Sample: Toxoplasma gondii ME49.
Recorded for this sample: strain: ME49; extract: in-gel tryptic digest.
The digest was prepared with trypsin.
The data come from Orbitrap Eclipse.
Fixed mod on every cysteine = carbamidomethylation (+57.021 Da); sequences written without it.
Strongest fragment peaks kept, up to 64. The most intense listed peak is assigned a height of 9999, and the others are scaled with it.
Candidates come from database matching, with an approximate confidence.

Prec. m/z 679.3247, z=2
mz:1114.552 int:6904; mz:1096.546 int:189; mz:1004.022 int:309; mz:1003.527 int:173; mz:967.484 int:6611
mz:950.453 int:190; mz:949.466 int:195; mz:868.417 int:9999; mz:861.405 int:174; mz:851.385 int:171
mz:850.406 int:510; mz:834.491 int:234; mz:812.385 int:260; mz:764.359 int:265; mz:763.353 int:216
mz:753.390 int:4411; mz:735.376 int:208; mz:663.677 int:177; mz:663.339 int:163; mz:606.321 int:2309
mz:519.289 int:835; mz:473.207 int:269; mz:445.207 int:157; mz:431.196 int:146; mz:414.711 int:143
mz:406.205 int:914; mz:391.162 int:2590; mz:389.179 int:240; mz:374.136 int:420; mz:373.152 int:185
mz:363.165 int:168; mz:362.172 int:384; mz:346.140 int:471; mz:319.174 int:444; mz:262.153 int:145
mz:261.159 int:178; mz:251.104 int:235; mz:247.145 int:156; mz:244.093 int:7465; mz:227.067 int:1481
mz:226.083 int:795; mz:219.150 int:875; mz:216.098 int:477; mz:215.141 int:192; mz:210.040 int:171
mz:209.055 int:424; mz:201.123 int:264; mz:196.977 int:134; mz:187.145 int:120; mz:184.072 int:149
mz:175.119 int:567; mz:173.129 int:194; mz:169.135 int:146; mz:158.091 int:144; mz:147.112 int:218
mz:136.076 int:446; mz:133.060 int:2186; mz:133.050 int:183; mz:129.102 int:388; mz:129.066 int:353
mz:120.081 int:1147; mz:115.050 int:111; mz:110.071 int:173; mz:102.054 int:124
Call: DQFVDFSLSGSR (secure)
Formula: C59H88N16O21
Cleavages seen: 10 of 11
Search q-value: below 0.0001
Protein's organism: Toxoplasma gondii
Precursor neutral mass: 1356.635 Da
Residues the ladder does not order: D1-Q2
Fragment ions: immonium F (120.081); y1-NH3+ (158.091); internal SL-CO (173.129); y1+ (175.119); internal SL (201.123); a2+ (216.098); internal FV-CO (219.150); b2-H2O+ (226.083); b2-NH3+ (227.067); b2+ (244.093); internal FV (247.145); y2+ (262.153); y3+ (319.174); internal FVD (362.172); a3+ (363.165); b3-H2O+ (373.152); b3-NH3+ (374.136); y4-NH3+ (389.179); b3+ (391.162); y4+ (406.205); b4-NH3+ (473.207); y5+ (519.289); y6+ (606.321); y7-H2O+ (735.376); y7+ (753.390); y8-H2O+ (850.406); y8-NH3+ (851.385); y8+ (868.417); y9-NH3+ (950.453); y9+ (967.484); y10-H2O+ (1096.546); y10+ (1114.552)